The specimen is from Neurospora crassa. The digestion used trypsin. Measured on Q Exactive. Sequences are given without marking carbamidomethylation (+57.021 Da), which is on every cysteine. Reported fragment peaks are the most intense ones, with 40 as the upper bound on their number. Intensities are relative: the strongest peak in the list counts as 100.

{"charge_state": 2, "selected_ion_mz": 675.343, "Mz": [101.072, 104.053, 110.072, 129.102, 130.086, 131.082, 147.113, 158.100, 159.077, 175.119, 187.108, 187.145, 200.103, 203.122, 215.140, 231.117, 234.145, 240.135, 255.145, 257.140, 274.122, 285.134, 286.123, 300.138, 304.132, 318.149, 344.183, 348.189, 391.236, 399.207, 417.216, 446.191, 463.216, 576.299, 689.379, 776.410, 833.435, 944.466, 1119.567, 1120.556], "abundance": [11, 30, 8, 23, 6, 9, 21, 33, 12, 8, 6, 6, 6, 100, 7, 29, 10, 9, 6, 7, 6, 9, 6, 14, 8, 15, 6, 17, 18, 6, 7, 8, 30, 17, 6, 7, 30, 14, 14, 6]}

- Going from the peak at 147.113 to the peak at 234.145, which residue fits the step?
  Between the peaks lies a gap of 87.032, matching serine (S), for which the residue mass is 87.032.

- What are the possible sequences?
  MVSAQGSLIDNSK
Reliability: 0.99

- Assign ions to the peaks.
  {"101.07": "immonium Q", "104.05": "immonium M", "129.10": "y1-H2O", "130.09": "y1-NH3", "131.08": "int. SA-CO", "147.11": "y1", "159.08": "int. SA", "187.11": "int. VS", "200.10": "int. AQ", "203.12": "a2", "231.12": "b2", "234.15": "y2", "300.14": "b3-H2O", "318.15": "b3", "348.19": "y3", "417.22": "y8++", "446.19": "y4-NH3", "463.22": "y4", "576.30": "y5", "689.38": "y6", "776.41": "y7", "833.44": "y8", "944.47": "y9-NH3", "1119.57": "y11"}

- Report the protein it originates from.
  Ribosomal RNA-processing protein 12 (NCU01675, Q1K5H7), residues 824 to 836.

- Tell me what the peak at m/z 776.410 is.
  The signal at m/z 776.410 is annotated y7: the last 7 residues (SLIDNSK), charge 1+.

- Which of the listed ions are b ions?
  b2 and b3.